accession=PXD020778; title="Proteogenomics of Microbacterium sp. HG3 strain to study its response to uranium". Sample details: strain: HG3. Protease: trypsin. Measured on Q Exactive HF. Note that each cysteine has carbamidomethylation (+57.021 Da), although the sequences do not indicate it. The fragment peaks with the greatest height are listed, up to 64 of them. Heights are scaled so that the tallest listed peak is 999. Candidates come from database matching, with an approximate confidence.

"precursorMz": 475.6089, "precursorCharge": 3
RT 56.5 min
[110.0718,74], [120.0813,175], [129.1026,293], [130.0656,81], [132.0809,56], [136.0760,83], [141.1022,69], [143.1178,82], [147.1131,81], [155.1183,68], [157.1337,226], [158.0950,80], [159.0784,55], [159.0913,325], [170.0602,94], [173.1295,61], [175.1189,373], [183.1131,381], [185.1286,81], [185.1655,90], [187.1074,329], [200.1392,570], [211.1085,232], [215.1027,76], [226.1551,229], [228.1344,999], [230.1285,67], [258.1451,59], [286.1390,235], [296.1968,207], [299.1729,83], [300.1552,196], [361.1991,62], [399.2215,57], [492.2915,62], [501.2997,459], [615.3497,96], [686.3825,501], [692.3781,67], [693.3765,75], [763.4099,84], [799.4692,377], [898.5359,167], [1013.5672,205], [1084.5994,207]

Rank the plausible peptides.
* LNIADVLANPKEK (almost certain)

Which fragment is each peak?
129.1026 → y1-H2O
130.0656 → y2-NH3++
147.1131 → y1
157.1337 → internal IA-CO
185.1286 → internal IA
187.1074 → internal DV-CO
200.1392 → a2
211.1085 → b2-NH3
215.1027 → internal DV
226.1551 → internal PK
228.1344 → b2
258.1451 → y2-H2O
286.1390 → internal ADV
299.1729 → y5-H2O++
300.1552 → internal IAD
399.2215 → internal IADV
501.2997 → y4
615.3497 → y5
686.3825 → y6
799.4692 → y7
898.5359 → y8
1013.5672 → y9
1084.5994 → y10

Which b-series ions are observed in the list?
b2.

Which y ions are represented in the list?
y1, y4, y5, y6, y7, y8, y9 and y10.

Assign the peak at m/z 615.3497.
The peak at m/z 615.3497 comes from y5, that is, the last 5 residues (NPKEK), charge 1+.

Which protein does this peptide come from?
Chromosome partitioning protein ParA (NS220_04370, A0A147EZQ4, Microbacterium testaceum), residues 56 to 68; it is shared, with other genes numbering 5.